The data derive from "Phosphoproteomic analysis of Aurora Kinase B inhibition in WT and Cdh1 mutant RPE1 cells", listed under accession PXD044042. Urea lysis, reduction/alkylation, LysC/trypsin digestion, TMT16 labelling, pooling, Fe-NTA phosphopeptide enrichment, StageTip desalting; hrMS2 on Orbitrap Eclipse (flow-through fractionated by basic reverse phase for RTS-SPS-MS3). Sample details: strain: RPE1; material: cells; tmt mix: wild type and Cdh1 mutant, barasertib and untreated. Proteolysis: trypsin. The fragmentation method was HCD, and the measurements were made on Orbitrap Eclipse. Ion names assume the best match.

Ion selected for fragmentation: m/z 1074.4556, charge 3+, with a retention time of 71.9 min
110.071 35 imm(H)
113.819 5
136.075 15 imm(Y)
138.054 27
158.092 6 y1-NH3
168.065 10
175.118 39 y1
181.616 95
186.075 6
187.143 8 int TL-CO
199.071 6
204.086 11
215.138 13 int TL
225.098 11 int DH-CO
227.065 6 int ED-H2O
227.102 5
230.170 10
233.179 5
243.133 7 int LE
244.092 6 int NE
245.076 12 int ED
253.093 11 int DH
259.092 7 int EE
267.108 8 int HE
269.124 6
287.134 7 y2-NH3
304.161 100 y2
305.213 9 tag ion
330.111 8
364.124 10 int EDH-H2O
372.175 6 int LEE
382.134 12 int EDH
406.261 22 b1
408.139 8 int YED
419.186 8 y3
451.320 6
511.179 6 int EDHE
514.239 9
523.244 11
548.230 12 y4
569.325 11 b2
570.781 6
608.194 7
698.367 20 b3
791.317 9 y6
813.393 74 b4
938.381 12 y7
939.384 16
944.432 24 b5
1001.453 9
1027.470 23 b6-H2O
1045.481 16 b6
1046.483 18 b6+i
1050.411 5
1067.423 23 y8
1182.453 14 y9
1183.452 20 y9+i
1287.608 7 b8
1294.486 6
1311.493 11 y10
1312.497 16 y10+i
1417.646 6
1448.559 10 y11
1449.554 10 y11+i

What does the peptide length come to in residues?
The peptide has 23 residues.

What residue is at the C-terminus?
It is arginine (R).

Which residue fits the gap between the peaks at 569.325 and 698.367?
The gap equals 129.042 and corresponds to glutamate (E), which has a residue mass of 129.043.

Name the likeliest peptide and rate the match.
(tmtpro)-TYEDMTLEELEDHEDEFNEEDER
Match confidence: secure

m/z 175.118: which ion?
The ion y1 gives the peak at m/z 175.118; it corresponds to the last residue (R), charge 1+.